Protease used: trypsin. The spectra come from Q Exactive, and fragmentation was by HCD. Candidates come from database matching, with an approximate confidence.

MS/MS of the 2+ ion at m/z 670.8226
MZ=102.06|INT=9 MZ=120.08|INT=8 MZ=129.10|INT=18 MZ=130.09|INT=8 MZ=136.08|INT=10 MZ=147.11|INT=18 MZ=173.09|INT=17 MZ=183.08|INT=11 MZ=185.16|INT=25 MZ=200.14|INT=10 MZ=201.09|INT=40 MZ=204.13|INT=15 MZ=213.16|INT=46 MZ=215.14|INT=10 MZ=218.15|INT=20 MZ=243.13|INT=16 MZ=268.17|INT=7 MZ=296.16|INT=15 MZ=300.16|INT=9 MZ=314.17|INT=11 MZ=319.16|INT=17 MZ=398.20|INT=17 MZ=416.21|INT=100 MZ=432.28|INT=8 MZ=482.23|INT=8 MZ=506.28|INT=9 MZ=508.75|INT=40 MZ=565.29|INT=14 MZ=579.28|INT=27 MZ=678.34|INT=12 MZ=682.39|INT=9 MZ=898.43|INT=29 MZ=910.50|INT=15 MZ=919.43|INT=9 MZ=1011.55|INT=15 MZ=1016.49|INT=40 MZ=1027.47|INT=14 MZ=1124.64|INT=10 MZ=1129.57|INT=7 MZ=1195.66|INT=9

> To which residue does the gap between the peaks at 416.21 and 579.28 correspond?
The match is tyrosine (Y): gap 163.07, residue mass 163.06.

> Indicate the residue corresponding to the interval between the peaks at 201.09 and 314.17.
The gap is 113.08, which matches leucine or isoleucine (L/I), residue mass 113.08.

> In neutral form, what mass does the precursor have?
A neutral mass of 1339.631 Da follows from (m/z − 1.00728) × 2.

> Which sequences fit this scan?
EALEGYVYPN[Deamidated]GK
Probability: 99%

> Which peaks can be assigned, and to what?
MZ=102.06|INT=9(a1) MZ=120.08|INT=8(none) MZ=129.10|INT=18(y1-H2O) MZ=130.09|INT=8(y1-NH3) MZ=136.08|INT=10(immonium Y) MZ=147.11|INT=18(y1) MZ=173.09|INT=17(a2) MZ=183.08|INT=11(b2-H2O) MZ=185.16|INT=25(none) MZ=200.14|INT=10(none) MZ=201.09|INT=40(b2) MZ=204.13|INT=15(y2) MZ=213.16|INT=46(none) MZ=215.14|INT=10(LE-CO internal) MZ=218.15|INT=20(none) MZ=243.13|INT=16(LE internal) MZ=268.17|INT=7(none) MZ=296.16|INT=15(b3-H2O) MZ=300.16|INT=9(LEG internal) MZ=314.17|INT=11(b3) MZ=319.16|INT=17(y3) MZ=398.20|INT=17(y4-H2O) MZ=416.21|INT=100(y4) MZ=432.28|INT=8(none) MZ=482.23|INT=8(b5-H2O) MZ=506.28|INT=9(none) MZ=508.75|INT=40(none) MZ=565.29|INT=14(none) MZ=579.28|INT=27(y5) MZ=678.34|INT=12(y6) MZ=682.39|INT=9(none) MZ=898.43|INT=29(y8) MZ=910.50|INT=15(none) MZ=919.43|INT=9(none) MZ=1011.55|INT=15(none) MZ=1016.49|INT=40(none) MZ=1027.47|INT=14(y9) MZ=1124.64|INT=10(none) MZ=1129.57|INT=7(none) MZ=1195.66|INT=9(none)

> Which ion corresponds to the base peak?
The annotation at m/z 416.21 is y4, which stands for the last 4 residues (PNGK), charge 1+.

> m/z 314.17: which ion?
What appears at m/z 314.17 is b3, namely the first 3 residues (EAL), charge 1+.